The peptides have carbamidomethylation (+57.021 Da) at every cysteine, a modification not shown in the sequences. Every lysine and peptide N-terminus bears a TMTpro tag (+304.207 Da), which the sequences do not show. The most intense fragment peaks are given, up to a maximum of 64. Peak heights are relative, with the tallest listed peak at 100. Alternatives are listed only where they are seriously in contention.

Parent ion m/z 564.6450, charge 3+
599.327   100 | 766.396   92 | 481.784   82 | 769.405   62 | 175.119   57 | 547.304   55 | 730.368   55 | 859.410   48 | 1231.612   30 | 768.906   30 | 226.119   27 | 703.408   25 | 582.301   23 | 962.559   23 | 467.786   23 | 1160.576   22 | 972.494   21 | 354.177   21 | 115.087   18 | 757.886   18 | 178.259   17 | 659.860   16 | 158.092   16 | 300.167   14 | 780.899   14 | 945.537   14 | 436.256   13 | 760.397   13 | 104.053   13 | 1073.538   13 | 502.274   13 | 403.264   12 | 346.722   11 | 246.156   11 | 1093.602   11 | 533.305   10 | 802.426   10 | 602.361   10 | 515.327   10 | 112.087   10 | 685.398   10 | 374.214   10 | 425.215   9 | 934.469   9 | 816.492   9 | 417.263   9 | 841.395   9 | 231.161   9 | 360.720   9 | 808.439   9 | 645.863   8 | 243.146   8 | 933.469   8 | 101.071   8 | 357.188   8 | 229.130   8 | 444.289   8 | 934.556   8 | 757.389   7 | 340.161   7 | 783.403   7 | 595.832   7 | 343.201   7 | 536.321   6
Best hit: RASTIEMPQQAR
ID confidence: 99%
Calculated mass: 1690.9109 Da
Backbone bonds with an ion: 11 of 11
From protein: Phospholamban (Pln, P61014)
Location: 14-25
Precursor neutral mass: 1690.913 Da
Annotated peaks: 101.071 = Imm-Q | 104.053 = Imm-M | 112.087 = Imm-R-NH3 | 158.092 = y1-NH3 | 175.119 = y1 | 226.119 = internal PQ | 229.130 = y2-NH3 | 231.161 = b1^2 | 246.156 = y2 | 300.167 = y5^2 | 354.177 = internal PQQ | 357.188 = y3-NH3 | 360.720 = b4^2 | 374.214 = y3 | 417.263 = b5^2 | 425.215 = internal PQQA | 481.784 = b6^2 | 502.274 = y4 | 515.327 = b2-NH3 | 547.304 = b7^2 | 582.301 = y5-NH3 | 595.832 = b8^2 | 599.327 = y5 | 602.361 = b3-NH3 | 659.860 = b9^2 | 703.408 = b4-NH3 | 730.368 = y6 | 816.492 = b5-NH3 | 841.395 = y7-H2O | 859.410 = y7 | 945.537 = b6-NH3 | 962.559 = b6 | 972.494 = y8 | 1073.538 = y9 | 1093.602 = b7 | 1160.576 = y10 | 1231.612 = y11

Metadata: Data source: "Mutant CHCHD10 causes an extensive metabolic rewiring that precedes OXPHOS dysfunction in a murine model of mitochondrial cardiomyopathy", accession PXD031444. The sample was prepared from Mus musculus. Recorded for this sample: material: heart. Enzymatic digestion was performed using trypsin. The fragmentation method was HCD, and the measurements were made on Orbitrap Fusion Lumos.